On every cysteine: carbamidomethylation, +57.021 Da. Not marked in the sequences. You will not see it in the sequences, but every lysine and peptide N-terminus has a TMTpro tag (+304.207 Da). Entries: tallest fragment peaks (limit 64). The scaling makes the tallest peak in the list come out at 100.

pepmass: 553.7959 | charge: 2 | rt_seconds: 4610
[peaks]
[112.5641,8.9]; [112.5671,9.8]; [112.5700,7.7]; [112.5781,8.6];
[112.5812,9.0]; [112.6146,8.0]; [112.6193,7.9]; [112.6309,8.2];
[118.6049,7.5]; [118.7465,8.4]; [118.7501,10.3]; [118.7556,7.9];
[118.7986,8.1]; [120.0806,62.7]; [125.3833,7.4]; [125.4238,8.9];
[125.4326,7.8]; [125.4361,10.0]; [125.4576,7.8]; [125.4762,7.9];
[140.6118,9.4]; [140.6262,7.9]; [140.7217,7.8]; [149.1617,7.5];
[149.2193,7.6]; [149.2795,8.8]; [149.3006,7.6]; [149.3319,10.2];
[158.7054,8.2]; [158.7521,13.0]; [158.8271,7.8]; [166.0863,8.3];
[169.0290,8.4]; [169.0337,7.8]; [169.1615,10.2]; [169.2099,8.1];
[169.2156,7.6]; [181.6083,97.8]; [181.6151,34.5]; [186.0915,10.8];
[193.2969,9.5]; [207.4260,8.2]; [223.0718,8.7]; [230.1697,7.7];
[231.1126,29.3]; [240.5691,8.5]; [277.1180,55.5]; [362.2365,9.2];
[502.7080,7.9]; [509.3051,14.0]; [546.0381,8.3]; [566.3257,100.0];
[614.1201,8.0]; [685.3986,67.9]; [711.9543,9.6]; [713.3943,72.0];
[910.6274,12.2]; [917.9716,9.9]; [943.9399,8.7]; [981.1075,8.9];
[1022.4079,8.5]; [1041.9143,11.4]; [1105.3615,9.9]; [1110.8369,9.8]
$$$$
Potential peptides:
1. GFGFVEF [90%]
Modifications: only the fixed ones
Error: +0.3 ppm
Bond coverage: 5 of 6
Protein's organism: Homo sapiens
Order taken from the database: V5-E6
Annotation: 166.0863 y1; 362.2365 b1; 509.3051 b2; 566.3257 b3; 713.3943 b4; 277.1180 y2-H2O; 685.3986 a4; 120.0806 imm(F)

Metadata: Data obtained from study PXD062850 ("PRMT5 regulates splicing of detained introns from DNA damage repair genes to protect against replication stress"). In terms of species, the sample is from Homo sapiens. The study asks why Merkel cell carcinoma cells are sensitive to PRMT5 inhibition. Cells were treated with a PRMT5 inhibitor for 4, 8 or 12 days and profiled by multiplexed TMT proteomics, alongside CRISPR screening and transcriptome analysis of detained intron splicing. Experimental condition: material: Merkel cell carcinoma cells. Protease: trypsin. The spectra come from Orbitrap Eclipse, and fragmentation was by HCD.